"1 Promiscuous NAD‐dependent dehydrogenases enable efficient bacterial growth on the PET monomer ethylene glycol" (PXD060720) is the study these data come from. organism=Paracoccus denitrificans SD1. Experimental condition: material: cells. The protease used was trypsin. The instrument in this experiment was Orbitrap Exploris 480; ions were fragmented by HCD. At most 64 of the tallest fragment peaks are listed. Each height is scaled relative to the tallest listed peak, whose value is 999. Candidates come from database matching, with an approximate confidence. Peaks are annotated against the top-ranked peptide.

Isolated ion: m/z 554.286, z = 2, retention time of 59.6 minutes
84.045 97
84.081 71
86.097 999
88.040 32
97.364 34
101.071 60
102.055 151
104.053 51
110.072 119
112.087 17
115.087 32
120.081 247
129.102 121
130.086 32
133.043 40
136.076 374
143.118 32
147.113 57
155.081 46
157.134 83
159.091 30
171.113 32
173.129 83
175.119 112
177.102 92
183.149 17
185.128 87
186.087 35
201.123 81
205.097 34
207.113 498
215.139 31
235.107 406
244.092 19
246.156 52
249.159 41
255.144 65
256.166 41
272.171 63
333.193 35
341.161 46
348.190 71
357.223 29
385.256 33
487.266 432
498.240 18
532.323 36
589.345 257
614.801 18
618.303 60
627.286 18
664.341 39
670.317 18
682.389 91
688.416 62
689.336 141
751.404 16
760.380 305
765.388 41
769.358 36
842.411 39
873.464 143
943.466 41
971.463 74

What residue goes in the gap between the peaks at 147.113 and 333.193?
A gap of 186.080 fits tryptophan (W), residue mass 186.079.

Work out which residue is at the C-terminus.
Lysine, symbol K.

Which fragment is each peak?
84.08 is Imm-K-NH3 | 86.10 is Imm-L/I | 104.05 is Imm-M | 129.10 is y(1)-H2O | 130.09 is y(1)-NH3 | 136.08 is Imm-Y | 147.11 is y(1) | 155.08 is int. PG | 157.13 is int. IA-CO | 159.09 is Imm-W | 185.13 is int. IA | 207.11 is a(2) | 235.11 is b(2) | 256.17 is int. IAA | 333.19 is y(2) | 341.16 is int. PGW | 348.19 is b(3) | 487.27 is y(4) | 618.30 is y(5) | 689.34 is y(6) | 760.38 is y(7) | 873.46 is y(8)

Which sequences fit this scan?
AYIAAMPGWK
Reliability: 0.99

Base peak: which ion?
The annotation at m/z 86.097 is Imm-L/I, which stands for the immonium ion of leucine or isoleucine.

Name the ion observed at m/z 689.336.
The peak at m/z 689.336 belongs to y(6), i.e. the last 6 residues (AMPGWK), charge 1+.